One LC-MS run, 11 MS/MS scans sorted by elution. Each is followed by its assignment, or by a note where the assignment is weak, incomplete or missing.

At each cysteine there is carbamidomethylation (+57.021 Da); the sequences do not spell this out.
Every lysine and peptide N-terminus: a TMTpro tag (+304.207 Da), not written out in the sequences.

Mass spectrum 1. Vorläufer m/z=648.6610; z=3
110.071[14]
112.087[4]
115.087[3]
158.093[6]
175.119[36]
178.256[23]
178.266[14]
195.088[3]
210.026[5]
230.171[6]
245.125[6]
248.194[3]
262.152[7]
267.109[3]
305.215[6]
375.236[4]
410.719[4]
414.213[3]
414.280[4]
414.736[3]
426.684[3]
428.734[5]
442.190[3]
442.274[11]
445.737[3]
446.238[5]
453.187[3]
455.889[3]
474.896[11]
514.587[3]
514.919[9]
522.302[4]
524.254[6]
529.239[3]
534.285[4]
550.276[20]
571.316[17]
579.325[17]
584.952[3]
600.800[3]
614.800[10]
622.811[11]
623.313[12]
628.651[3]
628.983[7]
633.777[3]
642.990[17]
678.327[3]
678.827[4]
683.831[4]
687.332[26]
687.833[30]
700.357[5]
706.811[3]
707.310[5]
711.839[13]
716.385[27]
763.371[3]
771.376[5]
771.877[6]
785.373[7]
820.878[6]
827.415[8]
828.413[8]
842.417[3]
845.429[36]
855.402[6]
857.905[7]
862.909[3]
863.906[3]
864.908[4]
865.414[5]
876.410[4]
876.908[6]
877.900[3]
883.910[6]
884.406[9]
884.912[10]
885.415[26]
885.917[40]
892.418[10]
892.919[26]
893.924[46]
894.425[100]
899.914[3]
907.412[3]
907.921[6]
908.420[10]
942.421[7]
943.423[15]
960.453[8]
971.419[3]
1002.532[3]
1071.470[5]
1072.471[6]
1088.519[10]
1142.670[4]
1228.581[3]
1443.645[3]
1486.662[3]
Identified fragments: y1 = 175.119, y2 = 262.152, y3 = 375.236, y4 = 522.302, y5 = 579.325, y6 = 716.385, y7 = 845.429, y8 = 960.453, y9 = 1088.519, y10²⁺ = 622.811, y11²⁺ = 687.332, b1 = 442.274, b2 = 571.316, b3 = 700.357, b4²⁺ = 428.734, b6²⁺ = 550.276, b7 = 1228.581, b7²⁺ = 614.800, b9²⁺ = 711.839, b10²⁺ = 785.373, y1-NH3 = 158.093, y2-NH3 = 245.125, y7-H2O = 827.415, y7-H2O²⁺ = 414.213, y8-NH3 = 943.423, y11-H2O²⁺ = 678.327, a1 = 414.280, prec-NH3³⁺ = 642.990, internal HG = 195.088, internal EH = 267.109, internal ERQD = 529.239, imm(H) = 110.071, imm(R-NH3) = 112.087, cleaved tag = 305.215, y10²⁺ iso1 = 623.313, y11-H2O²⁺ iso1 = 678.827, y11²⁺ iso1 = 687.833, y7-H2O iso1 = 828.413
Proposed peptides:
- HEERQDEHGFISR | secure
Monoisotopic mass: 1942.9570 Da
Organism: Mus musculus
Stretches of unproven order: none

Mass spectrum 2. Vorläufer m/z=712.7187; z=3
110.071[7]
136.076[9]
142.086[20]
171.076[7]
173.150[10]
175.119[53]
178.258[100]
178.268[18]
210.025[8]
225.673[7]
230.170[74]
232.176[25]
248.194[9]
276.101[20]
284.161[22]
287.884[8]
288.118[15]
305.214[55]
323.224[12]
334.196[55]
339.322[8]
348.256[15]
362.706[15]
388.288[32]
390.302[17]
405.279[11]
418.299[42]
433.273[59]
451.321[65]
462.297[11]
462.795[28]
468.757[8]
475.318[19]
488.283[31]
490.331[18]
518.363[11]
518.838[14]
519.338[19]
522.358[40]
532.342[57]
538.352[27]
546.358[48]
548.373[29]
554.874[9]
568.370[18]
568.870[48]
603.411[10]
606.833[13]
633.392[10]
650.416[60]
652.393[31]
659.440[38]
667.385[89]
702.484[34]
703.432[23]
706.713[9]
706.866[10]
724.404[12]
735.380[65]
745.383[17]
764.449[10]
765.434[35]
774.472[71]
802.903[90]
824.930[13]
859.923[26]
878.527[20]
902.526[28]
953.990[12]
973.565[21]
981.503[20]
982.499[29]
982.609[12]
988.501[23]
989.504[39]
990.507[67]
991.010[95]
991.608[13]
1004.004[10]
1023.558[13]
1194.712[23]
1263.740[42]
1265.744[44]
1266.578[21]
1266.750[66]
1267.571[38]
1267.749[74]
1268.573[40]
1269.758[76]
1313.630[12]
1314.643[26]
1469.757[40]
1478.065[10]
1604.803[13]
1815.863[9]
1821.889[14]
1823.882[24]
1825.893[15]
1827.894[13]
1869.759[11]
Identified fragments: none made
Proposed peptides: no confident match

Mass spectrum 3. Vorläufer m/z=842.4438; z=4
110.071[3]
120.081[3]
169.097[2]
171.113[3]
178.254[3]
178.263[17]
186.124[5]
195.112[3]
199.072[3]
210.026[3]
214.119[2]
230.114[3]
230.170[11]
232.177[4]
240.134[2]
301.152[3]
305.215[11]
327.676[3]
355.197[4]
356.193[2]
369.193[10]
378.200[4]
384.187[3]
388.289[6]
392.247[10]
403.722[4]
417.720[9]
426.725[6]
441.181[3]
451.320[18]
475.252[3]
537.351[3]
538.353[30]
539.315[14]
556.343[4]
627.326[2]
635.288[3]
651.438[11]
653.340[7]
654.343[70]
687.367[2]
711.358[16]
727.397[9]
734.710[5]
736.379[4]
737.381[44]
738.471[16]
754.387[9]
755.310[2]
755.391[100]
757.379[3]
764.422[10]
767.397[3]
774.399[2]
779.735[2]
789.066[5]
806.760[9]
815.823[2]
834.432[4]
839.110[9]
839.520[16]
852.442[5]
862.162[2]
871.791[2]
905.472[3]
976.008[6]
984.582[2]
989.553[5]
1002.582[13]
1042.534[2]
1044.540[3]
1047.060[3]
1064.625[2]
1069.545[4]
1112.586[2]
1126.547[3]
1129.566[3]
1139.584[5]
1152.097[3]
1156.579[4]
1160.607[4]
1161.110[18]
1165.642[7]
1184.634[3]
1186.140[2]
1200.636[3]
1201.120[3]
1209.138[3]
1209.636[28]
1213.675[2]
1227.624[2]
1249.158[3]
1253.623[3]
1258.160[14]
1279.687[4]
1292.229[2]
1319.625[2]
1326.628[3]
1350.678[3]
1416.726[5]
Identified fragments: y1 = 451.320, y2 = 538.353, y3 = 651.438, y4 = 738.471, y5 = 839.520, y6 = 1002.582, y7 = 1165.642, y8 = 1279.687, y11²⁺ = 989.553, y12²⁺ = 1047.060, y13²⁺ = 1112.586, y14²⁺ = 1161.110, y15²⁺ = 1209.636, y15³⁺ = 806.760, y16²⁺ = 1258.160, y16³⁺ = 839.110, b1 = 392.247, b2 = 539.315, b3 = 654.343, b4 = 755.391, b5 = 852.442, b12²⁺ = 976.008, b13²⁺ = 1044.540, b14³⁺ = 734.710, b15³⁺ = 789.066, y14-H2O²⁺ = 1152.097, y15-H2O²⁺ = 1200.636, y15-NH3²⁺ = 1201.120, y16-H2O²⁺ = 1249.158, b4-H2O = 737.381, b5-H2O = 834.432, a4 = 727.397, internal PP = 195.112, internal NYY = 441.181, internal PPPPMD = 635.288, internal PMDEK = 905.472, internal PMDEKH = 1042.534, imm(H) = 110.071, imm(F) = 120.081, cleaved tag = 305.215
Proposed peptides:
- SFDTPPPPMDEKHNYYTSISK | secure
Monoisotopic mass: 3365.7424 Da
Organism: Mus musculus
Stretches of unproven order: E11-K12

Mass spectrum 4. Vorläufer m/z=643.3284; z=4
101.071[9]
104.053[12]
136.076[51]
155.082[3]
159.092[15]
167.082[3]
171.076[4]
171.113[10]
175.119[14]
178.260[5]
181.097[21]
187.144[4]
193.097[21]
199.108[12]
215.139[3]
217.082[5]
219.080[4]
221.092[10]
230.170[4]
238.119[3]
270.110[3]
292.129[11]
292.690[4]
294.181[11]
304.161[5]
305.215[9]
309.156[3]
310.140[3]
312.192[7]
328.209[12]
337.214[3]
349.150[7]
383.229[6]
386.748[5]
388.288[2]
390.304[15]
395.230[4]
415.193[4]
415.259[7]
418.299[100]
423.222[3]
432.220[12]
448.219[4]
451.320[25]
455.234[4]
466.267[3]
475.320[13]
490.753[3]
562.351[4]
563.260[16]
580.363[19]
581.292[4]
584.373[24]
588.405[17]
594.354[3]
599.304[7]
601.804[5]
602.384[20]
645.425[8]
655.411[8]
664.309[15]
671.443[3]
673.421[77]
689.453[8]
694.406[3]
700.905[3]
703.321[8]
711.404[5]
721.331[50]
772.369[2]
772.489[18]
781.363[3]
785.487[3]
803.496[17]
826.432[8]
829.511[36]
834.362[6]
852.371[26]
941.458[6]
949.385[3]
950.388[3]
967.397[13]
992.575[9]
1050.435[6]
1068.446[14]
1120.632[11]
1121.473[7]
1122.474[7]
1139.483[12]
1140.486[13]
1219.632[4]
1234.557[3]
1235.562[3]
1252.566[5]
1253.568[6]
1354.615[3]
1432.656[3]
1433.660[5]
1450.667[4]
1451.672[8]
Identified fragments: y1 = 175.119, y2 = 304.161, y3 = 432.220, y4 = 563.260, y5 = 664.309, y6 = 721.331, y7 = 852.371, y8 = 967.397, y9 = 1068.446, y10 = 1139.483, y11 = 1252.566, y13 = 1450.667, b1 = 418.299, b3 = 602.384, b4 = 673.421, b5 = 772.489, b6 = 829.511, b7 = 992.575, b8 = 1120.632, y3-NH3 = 415.193, y6-H2O = 703.321, y7-H2O = 834.362, y8-H2O = 949.385, y9-H2O = 1050.435, y10-H2O = 1121.473, y11-H2O = 1234.557, y13-H2O = 1432.656, b3-H2O = 584.373, b4-H2O = 655.411, a1 = 390.304, a4 = 645.425, internal AV = 171.113, internal PT-H2O = 181.097, internal TL-CO = 187.144, internal GY-CO = 193.097, internal PT = 199.108, internal TL = 215.139, internal TD = 217.082, internal GY = 221.092, internal YQ = 292.129, internal PTL-H2O = 294.181, internal PTL = 312.192, internal GYQ = 349.150, internal PTLA = 383.229, internal VGYQ = 448.219, internal PTLATD = 599.304, imm(Q) = 101.071, imm(M) = 104.053, imm(Y) = 136.076, cleaved tag = 305.215, y10-H2O iso1 = 1122.474, y10 iso1 = 1140.486, y11-H2O iso1 = 1235.562, y11 iso1 = 1253.568
Proposed peptides:
- IPSAVGYQPTLATDMGTMQER | secure
Monoisotopic mass: 2569.2841 Da
Organism: Mus musculus
Stretches of unproven order: P2-S3, P9-T10

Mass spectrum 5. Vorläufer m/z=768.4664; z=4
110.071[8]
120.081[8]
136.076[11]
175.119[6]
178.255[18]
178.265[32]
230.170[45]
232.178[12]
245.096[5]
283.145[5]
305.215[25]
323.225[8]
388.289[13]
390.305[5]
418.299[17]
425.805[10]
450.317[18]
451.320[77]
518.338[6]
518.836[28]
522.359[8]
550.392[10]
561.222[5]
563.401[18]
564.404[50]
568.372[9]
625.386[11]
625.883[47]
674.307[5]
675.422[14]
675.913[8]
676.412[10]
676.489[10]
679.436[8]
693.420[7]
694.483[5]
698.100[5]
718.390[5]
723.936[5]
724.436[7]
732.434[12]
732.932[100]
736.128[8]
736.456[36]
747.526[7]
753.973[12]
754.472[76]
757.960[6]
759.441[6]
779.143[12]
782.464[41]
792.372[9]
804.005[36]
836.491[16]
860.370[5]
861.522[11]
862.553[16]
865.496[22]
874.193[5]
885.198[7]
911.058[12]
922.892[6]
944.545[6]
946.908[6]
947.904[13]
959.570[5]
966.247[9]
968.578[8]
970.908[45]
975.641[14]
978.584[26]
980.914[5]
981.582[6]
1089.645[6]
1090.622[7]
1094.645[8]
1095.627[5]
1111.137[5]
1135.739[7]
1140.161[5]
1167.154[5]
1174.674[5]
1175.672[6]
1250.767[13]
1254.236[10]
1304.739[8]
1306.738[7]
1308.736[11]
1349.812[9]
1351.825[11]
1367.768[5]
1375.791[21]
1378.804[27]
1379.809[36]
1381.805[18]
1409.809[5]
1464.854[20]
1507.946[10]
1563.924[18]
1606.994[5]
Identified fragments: y1 = 451.320, y2 = 564.404, y3 = 679.436, y4 = 736.456, y5 = 865.496, y6 = 978.584, y8 = 1507.946, y8²⁺ = 754.472, y9 = 1606.994, y9²⁺ = 804.005, y10²⁺ = 861.522, y11²⁺ = 911.058, y12²⁺ = 968.578, y15²⁺ = 1111.137, y16³⁺ = 885.198, b1 = 418.299, b2²⁺ = 425.805, b4²⁺ = 518.836, b5 = 1135.739, b5²⁺ = 568.372, b6 = 1250.767, b6²⁺ = 625.883, b7 = 1349.812, b7²⁺ = 675.422, b8 = 1464.854, b8²⁺ = 732.932, b9 = 1563.924, b9²⁺ = 782.464, b12³⁺ = 736.128, b13³⁺ = 779.143, b15²⁺ = 1254.236, b15³⁺ = 836.491, b16³⁺ = 874.193, y12-H2O²⁺ = 959.570, b8-H2O²⁺ = 723.936, a1 = 390.305, internal PKLEGD = 944.545, cleaved tag = 305.215, b8-H2O²⁺ iso1 = 724.436
Proposed peptides:
- IKGEVDVDVPKLEGDLK | secure
Monoisotopic mass: 3069.8432 Da
Organism: Mus musculus
Stretches of unproven order: G3-E4, P10-K11

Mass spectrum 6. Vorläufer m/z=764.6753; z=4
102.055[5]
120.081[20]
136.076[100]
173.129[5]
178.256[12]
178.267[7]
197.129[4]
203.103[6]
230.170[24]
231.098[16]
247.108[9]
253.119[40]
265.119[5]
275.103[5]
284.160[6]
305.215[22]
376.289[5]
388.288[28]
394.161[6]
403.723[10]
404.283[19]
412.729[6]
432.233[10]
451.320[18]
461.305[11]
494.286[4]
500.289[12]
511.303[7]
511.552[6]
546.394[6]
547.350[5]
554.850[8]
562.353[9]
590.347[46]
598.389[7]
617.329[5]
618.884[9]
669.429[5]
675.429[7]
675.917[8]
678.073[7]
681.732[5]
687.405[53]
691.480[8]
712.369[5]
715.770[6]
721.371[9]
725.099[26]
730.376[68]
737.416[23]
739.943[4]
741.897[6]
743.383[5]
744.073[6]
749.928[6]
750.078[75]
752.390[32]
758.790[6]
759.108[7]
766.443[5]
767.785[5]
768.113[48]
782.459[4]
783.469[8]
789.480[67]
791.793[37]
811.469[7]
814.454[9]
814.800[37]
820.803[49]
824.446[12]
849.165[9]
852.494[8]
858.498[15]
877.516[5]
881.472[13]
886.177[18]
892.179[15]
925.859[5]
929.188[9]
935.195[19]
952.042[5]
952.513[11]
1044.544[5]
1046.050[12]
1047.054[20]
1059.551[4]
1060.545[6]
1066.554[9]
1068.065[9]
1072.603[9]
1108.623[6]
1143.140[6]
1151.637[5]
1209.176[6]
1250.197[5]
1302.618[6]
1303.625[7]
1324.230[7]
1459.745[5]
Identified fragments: y2 = 253.119, b1 = 404.283, b2 = 461.305, b3 = 590.347, b4 = 737.416, b5 = 824.446, b6 = 881.472, b7 = 952.513, b8 = 1066.554, b9²⁺ = 749.928, b10²⁺ = 814.454, b11³⁺ = 687.405, b12³⁺ = 725.099, b13³⁺ = 768.113, b14³⁺ = 791.793, b15³⁺ = 820.803, b16³⁺ = 858.498, b17³⁺ = 892.179, b18³⁺ = 935.195, y16-NH3²⁺ = 1151.637, a1 = 376.289, a3 = 562.353, internal TE-CO = 203.103, internal TE = 231.098, internal TEY = 394.161, internal KL = 546.394, internal NK = 547.350, imm(E) = 102.055, imm(F) = 120.081, imm(Y) = 136.076, cleaved tag = 305.215
Proposed peptides:
- VGEFSGANKEKLEASITEYA | secure
Monoisotopic mass: 3054.6695 Da
Organism: Mus musculus
Stretches of unproven order: Y19-A20

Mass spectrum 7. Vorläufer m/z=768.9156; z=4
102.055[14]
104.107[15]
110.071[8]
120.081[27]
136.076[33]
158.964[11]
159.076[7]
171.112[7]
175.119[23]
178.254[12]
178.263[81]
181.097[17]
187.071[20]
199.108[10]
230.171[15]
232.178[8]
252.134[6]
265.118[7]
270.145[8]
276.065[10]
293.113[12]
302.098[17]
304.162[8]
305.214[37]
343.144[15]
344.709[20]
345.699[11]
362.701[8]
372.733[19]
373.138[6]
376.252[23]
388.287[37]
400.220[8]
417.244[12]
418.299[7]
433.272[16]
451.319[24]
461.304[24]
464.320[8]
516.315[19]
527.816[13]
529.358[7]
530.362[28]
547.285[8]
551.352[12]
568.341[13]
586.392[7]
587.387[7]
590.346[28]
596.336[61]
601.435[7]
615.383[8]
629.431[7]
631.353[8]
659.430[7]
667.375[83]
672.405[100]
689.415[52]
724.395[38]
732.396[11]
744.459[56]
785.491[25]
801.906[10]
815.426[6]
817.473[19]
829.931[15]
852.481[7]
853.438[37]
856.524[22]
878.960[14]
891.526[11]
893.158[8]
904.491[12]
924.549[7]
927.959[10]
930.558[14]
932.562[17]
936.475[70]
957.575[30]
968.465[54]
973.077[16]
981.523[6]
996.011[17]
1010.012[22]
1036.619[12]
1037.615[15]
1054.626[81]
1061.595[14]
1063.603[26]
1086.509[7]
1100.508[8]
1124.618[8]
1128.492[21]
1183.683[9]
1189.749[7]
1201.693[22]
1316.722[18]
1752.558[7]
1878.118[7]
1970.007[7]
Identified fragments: y1 = 175.119, y2 = 304.162, y3 = 417.244, y4 = 516.315, y5 = 615.383, y6 = 672.405, y7 = 785.491, y8 = 856.524, y9 = 957.575, y10 = 1054.626, y10²⁺ = 527.816, y11 = 1201.693, y12 = 1316.722, y14²⁺ = 924.549, y15²⁺ = 973.077, b1 = 376.252, b2 = 433.272, b3 = 596.336, b4 = 667.375, b5 = 724.395, b6 = 853.438, b7 = 968.465, b8 = 1128.492, b11²⁺ = 878.960, b12²⁺ = 936.475, b13²⁺ = 1010.012, y3-NH3 = 400.220, y10-H2O = 1036.619, y11-H2O = 1183.683, b12-NH3²⁺ = 927.959, a3 = 568.341, a8 = 1100.508, internal GE-CO = 159.076, internal IG = 171.112, internal PT-H2O = 181.097, internal GE = 187.071, internal PT = 199.108, internal PTA-H2O = 252.134, internal PTA = 270.145, internal DC = 276.065, internal GED = 302.098, internal AGED = 373.138, internal PK = 530.362, internal PKV = 629.431, internal PKVD = 744.459, internal PKVDF = 891.526, imm(E) = 102.055, imm(F) = 120.081, imm(Y) = 136.076, cleaved tag = 305.214, y10-H2O iso1 = 1037.615
Proposed peptides:
- AGYAGEDCPKVDFPTAIGVVLER | secure
Monoisotopic mass: 3071.6247 Da
Organism: Mus musculus
Stretches of unproven order: K10-V11

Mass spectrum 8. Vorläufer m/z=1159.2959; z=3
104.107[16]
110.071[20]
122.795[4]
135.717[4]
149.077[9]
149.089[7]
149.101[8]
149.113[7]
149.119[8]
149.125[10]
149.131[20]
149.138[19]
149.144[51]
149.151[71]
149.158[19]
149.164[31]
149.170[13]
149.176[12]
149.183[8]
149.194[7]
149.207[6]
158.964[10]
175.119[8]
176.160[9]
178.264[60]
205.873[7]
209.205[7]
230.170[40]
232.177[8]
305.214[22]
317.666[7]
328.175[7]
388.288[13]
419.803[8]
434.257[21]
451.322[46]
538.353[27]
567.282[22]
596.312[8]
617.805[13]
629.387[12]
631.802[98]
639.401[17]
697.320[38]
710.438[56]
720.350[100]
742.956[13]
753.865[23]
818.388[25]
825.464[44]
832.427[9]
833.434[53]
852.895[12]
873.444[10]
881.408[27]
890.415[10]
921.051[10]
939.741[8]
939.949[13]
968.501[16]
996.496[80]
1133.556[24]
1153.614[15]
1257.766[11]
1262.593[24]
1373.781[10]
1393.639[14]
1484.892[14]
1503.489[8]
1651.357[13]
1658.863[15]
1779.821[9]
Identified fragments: y1 = 451.322, y2 = 538.353, y3 = 639.401, y4 = 710.438, y5 = 825.464, y6 = 1257.766, y6²⁺ = 629.387, y8 = 1484.892, y8²⁺ = 742.956, y12²⁺ = 921.051, b1 = 434.257, b4 = 720.350, b5 = 833.434, b6 = 996.496, b7 = 1133.556, b7²⁺ = 567.282, b8 = 1262.593, b8²⁺ = 631.802, b9 = 1393.639, b9²⁺ = 697.320, b10²⁺ = 753.865, b11²⁺ = 818.388, b13 = 1779.821, b13²⁺ = 890.415, b14²⁺ = 939.949, b12-H2O²⁺ = 852.895, b13-H2O²⁺ = 881.408, a6 = 968.501, prec-NH3³⁺ = 1153.614, imm(H) = 110.071, cleaved tag = 305.214
Proposed peptides:
- EGNDLYHEMIESGVINLKDATSK | secure
Monoisotopic mass: 3474.8486 Da
Organism: Mus musculus
Stretches of unproven order: G2-D4, S12-G13, N16-L17

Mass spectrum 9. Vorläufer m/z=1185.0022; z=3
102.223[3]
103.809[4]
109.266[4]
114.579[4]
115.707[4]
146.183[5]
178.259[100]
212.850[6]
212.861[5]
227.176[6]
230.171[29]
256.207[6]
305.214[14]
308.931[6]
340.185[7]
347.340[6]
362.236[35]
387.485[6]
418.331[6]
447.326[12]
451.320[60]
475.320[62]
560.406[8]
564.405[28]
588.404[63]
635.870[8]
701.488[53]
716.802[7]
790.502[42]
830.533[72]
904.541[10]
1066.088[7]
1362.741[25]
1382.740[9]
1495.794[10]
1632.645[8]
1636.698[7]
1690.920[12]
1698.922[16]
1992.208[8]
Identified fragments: y1 = 451.320, y2 = 564.405, y4 = 790.502, y5 = 904.541, b1 = 362.236, b2 = 475.320, b3 = 588.404, b4 = 701.488, b5 = 830.533, b17²⁺ = 1066.088, a2 = 447.326, a3 = 560.406, internal LL = 227.176, internal IEP = 340.185, cleaved tag = 305.214
Proposed peptides:
- GLLIEPAANSYLLAERDLYLENPEIK | probable
Monoisotopic mass: 3551.9736 Da
Organism: Mus musculus
Stretches of unproven order: P6-D17, L18-E21, P23-E24

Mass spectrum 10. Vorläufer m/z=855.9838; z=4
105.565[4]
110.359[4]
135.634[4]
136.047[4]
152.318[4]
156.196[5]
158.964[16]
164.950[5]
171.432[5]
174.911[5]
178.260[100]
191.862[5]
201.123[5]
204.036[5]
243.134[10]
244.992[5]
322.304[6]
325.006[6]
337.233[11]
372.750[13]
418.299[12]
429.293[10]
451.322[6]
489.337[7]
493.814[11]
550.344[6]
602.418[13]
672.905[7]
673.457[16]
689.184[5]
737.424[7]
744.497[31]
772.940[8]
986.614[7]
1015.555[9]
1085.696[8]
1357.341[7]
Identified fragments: b1 = 418.299, b2 = 489.337, b3 = 602.418, b4 = 673.457, b5 = 744.497, b7 = 986.614, b8 = 1085.696
Proposed peptides:
- IAIAALEVLEEENLAENADKM[Oxidation]GAILR | probable
Monoisotopic mass: 3419.8831 Da
Organism: Mus musculus
Stretches of unproven order: L6-E7, L9-R26

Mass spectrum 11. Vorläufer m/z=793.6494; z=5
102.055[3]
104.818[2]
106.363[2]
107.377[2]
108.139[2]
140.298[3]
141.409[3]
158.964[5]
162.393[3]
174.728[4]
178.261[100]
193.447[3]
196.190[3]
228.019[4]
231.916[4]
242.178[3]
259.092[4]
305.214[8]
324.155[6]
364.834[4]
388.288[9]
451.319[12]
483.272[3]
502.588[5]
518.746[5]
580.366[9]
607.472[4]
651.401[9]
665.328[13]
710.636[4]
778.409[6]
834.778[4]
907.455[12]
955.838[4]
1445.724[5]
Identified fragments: y1 = 451.319, y2 = 580.366, y3 = 651.401, b3 = 665.328, b4 = 778.409, b5 = 907.455, imm(E) = 102.055, cleaved tag = 305.214
Proposed peptides:
- CAELEEELKTVTNNLKSLEAQAEK | probable
Monoisotopic mass: 3963.1981 Da
Organism: Mus musculus
Stretches of unproven order: C1-E3, E6-Q21

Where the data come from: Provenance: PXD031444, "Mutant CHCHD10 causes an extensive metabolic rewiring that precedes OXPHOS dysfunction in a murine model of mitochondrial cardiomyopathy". Source species: Mus musculus. Sample conditions: material: heart. The digesting enzyme was trypsin. Data were collected with HCD fragmentation on Orbitrap Fusion Lumos.